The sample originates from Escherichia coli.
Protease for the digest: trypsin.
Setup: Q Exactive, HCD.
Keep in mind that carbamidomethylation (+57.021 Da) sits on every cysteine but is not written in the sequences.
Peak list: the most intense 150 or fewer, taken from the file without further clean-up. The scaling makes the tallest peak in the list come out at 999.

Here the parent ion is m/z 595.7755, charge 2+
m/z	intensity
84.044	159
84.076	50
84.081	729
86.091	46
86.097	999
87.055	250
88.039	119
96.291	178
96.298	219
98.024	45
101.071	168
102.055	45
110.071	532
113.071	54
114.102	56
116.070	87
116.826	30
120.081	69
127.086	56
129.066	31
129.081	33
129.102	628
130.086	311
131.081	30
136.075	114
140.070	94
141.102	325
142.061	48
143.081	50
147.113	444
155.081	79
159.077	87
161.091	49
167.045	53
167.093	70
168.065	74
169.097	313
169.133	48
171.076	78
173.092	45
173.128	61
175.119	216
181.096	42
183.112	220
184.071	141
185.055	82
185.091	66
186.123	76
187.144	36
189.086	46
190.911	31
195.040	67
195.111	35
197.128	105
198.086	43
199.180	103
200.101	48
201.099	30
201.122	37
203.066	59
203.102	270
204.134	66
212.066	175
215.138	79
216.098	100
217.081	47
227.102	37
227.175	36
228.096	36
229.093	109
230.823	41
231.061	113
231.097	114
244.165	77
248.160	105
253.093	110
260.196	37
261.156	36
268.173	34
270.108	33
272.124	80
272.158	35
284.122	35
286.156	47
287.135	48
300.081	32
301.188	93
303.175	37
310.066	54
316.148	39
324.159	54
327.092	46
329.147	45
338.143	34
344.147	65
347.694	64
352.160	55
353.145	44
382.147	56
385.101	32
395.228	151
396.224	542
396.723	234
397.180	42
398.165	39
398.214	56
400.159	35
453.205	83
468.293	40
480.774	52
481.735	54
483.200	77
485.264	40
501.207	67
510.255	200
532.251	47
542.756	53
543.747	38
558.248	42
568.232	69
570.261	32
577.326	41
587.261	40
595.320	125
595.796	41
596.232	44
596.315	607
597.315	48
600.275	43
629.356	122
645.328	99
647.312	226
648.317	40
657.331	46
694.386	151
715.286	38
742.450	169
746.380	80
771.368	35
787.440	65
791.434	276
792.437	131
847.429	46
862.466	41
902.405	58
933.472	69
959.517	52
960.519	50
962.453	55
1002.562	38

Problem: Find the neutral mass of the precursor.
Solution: 1189.536 Da; that is (m/z − 1.00728) times 2.

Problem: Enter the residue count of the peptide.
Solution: The peptide is 10 residues long.

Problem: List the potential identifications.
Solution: NNDTVHDFTK (0.99)

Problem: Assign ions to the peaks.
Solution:
84.081: imm. K-NH3
87.055: a1
88.039: imm. D
110.071: imm. H
120.081: imm. F
129.102: y1-H2O
130.086: y1-NH3
147.113: y1
201.099: a2
212.066: b2-NH3
229.093: b2
248.160: y2
316.148: internal DTV
324.159: y5 2+
327.092: b3-NH3
352.160: internal VHD
395.228: y3
400.159: internal HDF
453.205: internal DTVH
481.735: y8 2+
501.207: internal HDFT
510.255: y4
587.261: p-NH3 2+
647.312: y5
648.317: y5 isotope
746.380: y6
847.429: y7
962.453: y8